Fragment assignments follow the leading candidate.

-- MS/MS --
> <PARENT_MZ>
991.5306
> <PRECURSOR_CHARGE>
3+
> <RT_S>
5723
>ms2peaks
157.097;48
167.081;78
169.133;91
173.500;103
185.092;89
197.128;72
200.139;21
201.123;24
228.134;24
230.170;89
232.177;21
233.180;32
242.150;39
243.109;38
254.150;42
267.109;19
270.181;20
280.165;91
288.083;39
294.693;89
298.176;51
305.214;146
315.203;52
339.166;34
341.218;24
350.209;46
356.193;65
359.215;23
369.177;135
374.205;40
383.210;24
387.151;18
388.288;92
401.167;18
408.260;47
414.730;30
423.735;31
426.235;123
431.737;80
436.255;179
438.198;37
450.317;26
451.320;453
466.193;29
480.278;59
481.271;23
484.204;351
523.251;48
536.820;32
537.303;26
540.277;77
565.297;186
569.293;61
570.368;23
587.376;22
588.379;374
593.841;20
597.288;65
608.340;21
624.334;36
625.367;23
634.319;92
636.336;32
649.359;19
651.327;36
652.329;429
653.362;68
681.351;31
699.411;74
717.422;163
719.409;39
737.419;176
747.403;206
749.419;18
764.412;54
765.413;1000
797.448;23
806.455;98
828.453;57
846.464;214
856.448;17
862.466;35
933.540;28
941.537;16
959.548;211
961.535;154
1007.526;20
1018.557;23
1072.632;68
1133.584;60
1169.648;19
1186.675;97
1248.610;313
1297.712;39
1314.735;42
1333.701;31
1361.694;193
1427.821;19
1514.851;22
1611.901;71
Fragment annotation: 451.320 is y1+ +K(tmtpro); 588.379 is y2+ +H; 294.693 is y2++; 717.422 is y3+ +E; 359.215 is y3++; 846.464 is y4+ +E; 423.735 is y4++; 959.548 is y5+ +L; 480.278 is y5++; 1072.632 is y6+ +L; 536.820 is y6++; 1186.675 is y7+ +N; 593.841 is y7++; 1314.735 is y8+ +Q; 1427.821 is y9+ +L; 1514.851 is y10+ +S; 1611.901 is y11+ +P; 806.455 is y11++; 436.255 is b1+ +(tmtpro)-M; 565.297 is b2+ +E; 652.329 is b3+ +S; 765.413 is b4+ +L; 862.466 is b5+ +P; 961.535 is b6+ +V; 1018.557 is b7+ +G; 1133.584 is b8+ +D; 1248.610 is b9+ +D; 1361.694 is b10+ +L; 570.368 is y2-H2O+; 699.411 is y3-H2O+; 350.209 is y3-H2O++; 828.453 is y4-H2O+; 414.730 is y4-H2O++; 941.537 is y5-H2O+; 1169.648 is y7-NH3+; 1297.712 is y8-NH3+; 649.359 is y8-NH3++; 749.419 is y10-NH3++; 797.448 is y11-H2O++; 634.319 is b3-H2O+; 747.403 is b4-H2O+; 408.260 is a1+; 537.303 is a2+; 624.334 is a3+; 737.419 is a4+; 933.540 is a6+; 1333.701 is a10+; 157.097 is internal VG; 167.081 is internal PS-H2O; 169.133 is internal PV-CO; 185.092 is internal PS; 197.128 is internal PV; 200.139 is internal NL-CO; 201.123 is internal SL; 228.134 is internal NL; 242.150 is internal LQ; 243.109 is internal QN; 254.150 is internal PVG; 267.109 is internal EH; 280.165 is internal SLP-H2O; 288.083 is internal GDD; 298.176 is internal SLP; 341.218 is internal NLL; 356.193 is internal LQN; 369.177 is internal PVGD; 387.151 is internal VGDD; 401.167 is internal GDDL; 426.235 is internal PSLQ; 484.204 is internal PVGDD; 540.277 is internal PSLQN; 597.288 is internal PVGDDL; 653.362 is internal PSLQNL; 305.214 is cleaved tag
Possible sequences: {"(tmtpro)-MESLPVGDDLPSLQNLLEEHK(tmtpro)": "secure, 99%"}
Modifications: a TMTpro tag on the N-terminus and a TMTpro tag on K21; Formula: C118[13C]14H216N28[15N]4O42S; Calculated monoisotopic mass: 2971.5822 Da; Mass error: -4.1 ppm; Matched intensity: 87%; Bonds covered: 20 of 20; Organism: Rattus norvegicus; Precursor neutral mass: 2971.570 Da

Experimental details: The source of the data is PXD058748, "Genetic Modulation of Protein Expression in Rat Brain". The specimen is from Rattus norvegicus. The sample: material: whole brain. Digestion protease: trypsin. Acquired on Orbitrap Fusion with HCD.